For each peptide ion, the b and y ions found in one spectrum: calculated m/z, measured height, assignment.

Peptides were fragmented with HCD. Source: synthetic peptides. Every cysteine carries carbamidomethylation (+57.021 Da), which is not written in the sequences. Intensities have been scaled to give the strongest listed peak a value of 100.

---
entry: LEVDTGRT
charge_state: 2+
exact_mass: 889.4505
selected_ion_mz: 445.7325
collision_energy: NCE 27
mz: [120.066, 243.134, 324.669, 333.188, 342.202, 434.236, 549.263, 648.331, 777.374]
intensity: [24, 61, 4, 7, 3, 27, 45, 100, 30]
ion: ["y1", "b2", "y6 2+", "y3", "b3", "y4", "y5", "y6", "y7"]

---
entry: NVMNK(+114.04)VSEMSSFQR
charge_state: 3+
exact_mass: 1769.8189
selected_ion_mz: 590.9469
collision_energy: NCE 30
mz: [175.119, 214.119, 303.178, 312.659, 345.159, 351.174, 450.246, 459.202, 537.278, 624.310, 656.819, 701.340, 713.841, 755.350, 779.361, 800.408, 828.895, 884.393, 887.440, 971.425, 1016.483, 1070.494]
intensity: [13, 45, 7, 1, 8, 2, 17, 4, 38, 95, 15, 7, 10, 58, 22, 4, 2, 28, 2, 100, 4, 31]
ion: ["y1", "b2", "y2", "y5 2+", "b3", "b5 2+", "y3", "b4", "y4", "y5", "y10 2+", "b5", "y11 2+", "y6", "y12 2+", "b6", "y13 2+", "y7", "b7", "y8", "b8", "y9"]

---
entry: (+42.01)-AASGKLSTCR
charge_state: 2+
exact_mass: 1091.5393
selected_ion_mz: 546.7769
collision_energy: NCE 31
mz: [175.119, 185.092, 272.124, 329.146, 335.150, 382.708, 411.219, 436.197, 454.735, 459.721, 490.253, 523.229, 570.325, 636.313, 657.357, 764.408, 821.430, 908.462, 918.435, 979.499]
intensity: [11, 41, 13, 4, 5, 17, 27, 11, 65, 8, 70, 78, 19, 100, 2, 16, 40, 27, 3, 6]
ion: ["y1", "b2", "b3", "b4", "y2", "y6 2+", "y7 2+", "y3", "y8 2+", "b9 2+", "y9 2+", "y4", "b6", "y5", "b7", "y6", "y7", "y8", "b9", "y9"]

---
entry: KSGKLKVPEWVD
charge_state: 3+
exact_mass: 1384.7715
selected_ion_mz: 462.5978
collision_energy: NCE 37
mz: [134.045, 216.134, 233.113, 273.156, 321.719, 371.253, 401.251, 419.779, 484.300, 514.335, 577.340, 642.430, 741.498, 967.594]
intensity: [100, 7, 38, 12, 3, 9, 22, 7, 46, 24, 26, 18, 41, 7]
ion: ["y1", "b2", "y2", "b3", "b6 2+", "b7 2+", "b4", "b8 2+", "b9 2+", "b5", "b10 2+", "b6", "b7", "b9"]

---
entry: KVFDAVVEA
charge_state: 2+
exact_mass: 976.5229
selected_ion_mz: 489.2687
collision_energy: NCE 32
mz: [219.098, 228.171, 318.166, 375.239, 380.224, 490.266, 561.303, 660.372, 759.440, 888.483]
intensity: [16, 2, 6, 4, 2, 10, 28, 100, 45, 6]
ion: ["y2", "b2", "y3", "b3", "b7 2+", "b4", "b5", "b6", "b7", "b8"]

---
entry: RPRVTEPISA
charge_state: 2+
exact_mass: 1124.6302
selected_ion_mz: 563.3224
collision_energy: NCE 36
mz: [177.087, 254.161, 290.171, 305.693, 370.214, 387.224, 418.741, 475.283, 509.331, 518.799, 610.378, 739.421, 836.474, 872.484, 949.558, 969.536]
intensity: [45, 6, 3, 8, 68, 17, 100, 50, 2, 34, 1, 13, 4, 5, 7, 25]
ion: ["y2", "b2", "y3", "b5 2+", "b6 2+", "y4", "b7 2+", "b8 2+", "b4", "b9 2+", "b5", "b6", "b7", "y8", "b8", "y9"]

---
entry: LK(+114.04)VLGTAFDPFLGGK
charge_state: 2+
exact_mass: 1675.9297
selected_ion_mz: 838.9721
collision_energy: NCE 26
mz: [147.113, 204.134, 261.156, 356.229, 374.240, 455.298, 521.308, 568.382, 618.361, 625.403, 652.356, 661.361, 726.451, 733.388, 765.919, 782.430, 797.488, 880.456, 944.556, 951.493, 1052.541, 1059.583, 1109.563, 1222.647, 1303.704, 1321.715, 1416.789, 1530.832]
intensity: [3, 6, 27, 57, 10, 85, 1, 57, 97, 16, 2, 7, 16, 17, 1, 25, 16, 24, 10, 33, 25, 35, 100, 90, 9, 95, 9, 1]
ion: ["y1", "y2", "y3", "b2", "y4", "b3", "y5", "b4", "y6", "b5", "b11 2+", "y13 2+", "b6", "y7", "b14 2+", "y14 2+", "b7", "y8", "b8", "y9", "y10", "b9", "y11", "y12", "b11", "y13", "b12", "b14"]

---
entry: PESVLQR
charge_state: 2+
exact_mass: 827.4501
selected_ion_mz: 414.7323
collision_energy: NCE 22
mz: [175.119, 227.103, 303.178, 314.135, 413.203, 416.262, 515.330, 526.287, 602.362, 654.346, 731.405]
intensity: [4, 41, 5, 8, 5, 15, 9, 1, 100, 1, 44]
ion: ["y1", "b2", "y2", "b3", "b4", "y3", "y4", "b5", "y5", "b6", "y6"]

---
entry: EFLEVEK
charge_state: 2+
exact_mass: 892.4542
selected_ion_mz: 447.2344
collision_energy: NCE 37
mz: [147.113, 276.155, 277.118, 375.224, 390.202, 504.266, 617.350, 764.419]
intensity: [95, 100, 9, 84, 7, 79, 59, 3]
ion: ["y1", "y2", "b2", "y3", "b3", "y4", "y5", "y6"]

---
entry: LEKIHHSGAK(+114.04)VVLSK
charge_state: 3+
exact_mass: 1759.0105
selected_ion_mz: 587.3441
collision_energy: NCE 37
mz: [147.113, 234.145, 243.134, 347.229, 371.229, 446.297, 484.313, 487.264, 545.366, 570.330, 608.333, 621.372, 638.860, 657.867, 695.402, 707.402, 758.431, 759.449, 787.504, 823.970, 915.562, 973.521, 1002.594, 1139.653, 1276.712, 1314.728]
intensity: [62, 100, 26, 40, 8, 28, 16, 6, 19, 30, 13, 24, 25, 10, 12, 8, 12, 23, 8, 6, 15, 15, 32, 26, 5, 5]
ion: ["y1", "y2", "b2", "y3", "b3", "y4", "b4", "b9 2+", "y5", "y10 2+", "b10 2+", "b5", "y11 2+", "b11 2+", "y12 2+", "b12 2+", "b6", "y13 2+", "y6", "y14 2+", "y8", "b9", "y9", "y10", "y11", "b11"]

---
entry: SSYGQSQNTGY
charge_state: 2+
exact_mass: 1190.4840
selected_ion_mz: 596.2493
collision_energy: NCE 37
mz: [175.071, 182.081, 239.103, 338.135, 340.150, 395.156, 454.193, 523.215, 610.247, 738.305]
intensity: [15, 100, 45, 6, 7, 9, 3, 6, 3, 2]
ion: ["b2", "y1", "y2", "b3", "y3", "b4", "y4", "b5", "b6", "b7"]

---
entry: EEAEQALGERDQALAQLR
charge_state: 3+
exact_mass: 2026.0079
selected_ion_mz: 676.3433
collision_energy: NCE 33
mz: [175.119, 259.092, 288.203, 330.130, 416.262, 459.172, 487.299, 535.807, 600.328, 600.383, 628.839, 658.268, 671.420, 685.381, 720.900, 784.929, 799.478, 849.450, 884.969, 914.505, 949.490]
intensity: [15, 20, 3, 6, 5, 2, 13, 14, 4, 7, 97, 2, 8, 80, 100, 68, 10, 32, 59, 5, 4]
ion: ["y1", "b2", "y2", "b3", "y3", "b4", "y4", "y9 2+", "y10 2+", "y5", "y11 2+", "b6", "y6", "y12 2+", "y13 2+", "y14 2+", "y7", "y15 2+", "y16 2+", "y8", "y17 2+"]